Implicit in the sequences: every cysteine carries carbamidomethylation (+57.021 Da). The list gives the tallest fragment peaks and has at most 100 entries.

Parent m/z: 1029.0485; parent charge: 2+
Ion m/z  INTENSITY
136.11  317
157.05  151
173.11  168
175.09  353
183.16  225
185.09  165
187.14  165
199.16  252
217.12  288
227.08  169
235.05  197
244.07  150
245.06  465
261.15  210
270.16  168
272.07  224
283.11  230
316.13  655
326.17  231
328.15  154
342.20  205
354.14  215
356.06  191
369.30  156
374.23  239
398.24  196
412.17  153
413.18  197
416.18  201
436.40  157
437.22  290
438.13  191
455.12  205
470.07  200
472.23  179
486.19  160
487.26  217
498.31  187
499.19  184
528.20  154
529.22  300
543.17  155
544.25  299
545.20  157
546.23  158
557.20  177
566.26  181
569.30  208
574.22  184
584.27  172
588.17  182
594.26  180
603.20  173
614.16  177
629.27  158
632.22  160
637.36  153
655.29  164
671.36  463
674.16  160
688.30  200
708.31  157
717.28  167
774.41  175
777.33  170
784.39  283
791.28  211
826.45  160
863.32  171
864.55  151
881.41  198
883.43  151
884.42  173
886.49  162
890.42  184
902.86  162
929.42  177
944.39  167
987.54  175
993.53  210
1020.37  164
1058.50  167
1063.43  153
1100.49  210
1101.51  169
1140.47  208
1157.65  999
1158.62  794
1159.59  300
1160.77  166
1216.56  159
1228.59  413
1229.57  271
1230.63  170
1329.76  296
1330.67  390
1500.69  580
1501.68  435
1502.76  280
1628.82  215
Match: MLALQGNTAPYLLYAYVR (99%)
PTMs: none
Theoretical neutral mass: 2056.0816 Da
Explained intensity: 36%
Bonds covered: 12 of 17
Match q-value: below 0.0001
Neutral mass: 2056.082 Da
Residues whose order the peaks leave open: M1-L2, P10-L12, Y14-A15, Y16-V17
Peak labels: 175.09 is y1, 437.22 is y3, 671.36 is y5, 784.39 is y6, 1157.65 is y9, 1228.59 is y10, 1329.76 is y11, 1500.69 is y13, 1628.82 is y14, 245.06 is b2, 316.13 is b3, 557.20 is b5, 614.16 is b6, 157.05 is y1-H2O, 227.08 is b2-H2O, 883.43 is b9-NH3, 217.12 is a2, 529.22 is a5, 136.11 is imm Y, 1158.62 is y9 iso1, 1229.57 is y10 iso1, 1501.68 is y13 iso1

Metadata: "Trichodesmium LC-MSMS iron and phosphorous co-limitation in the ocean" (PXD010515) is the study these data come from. Source organism: Trichodesmium erythraeum IMS101. Sample conditions: strain: IMS101. Proteins were cut into peptides with trypsin. Instrument of acquisition: Orbitrap Fusion. Fragment m/z values are accurate only to about 0.5.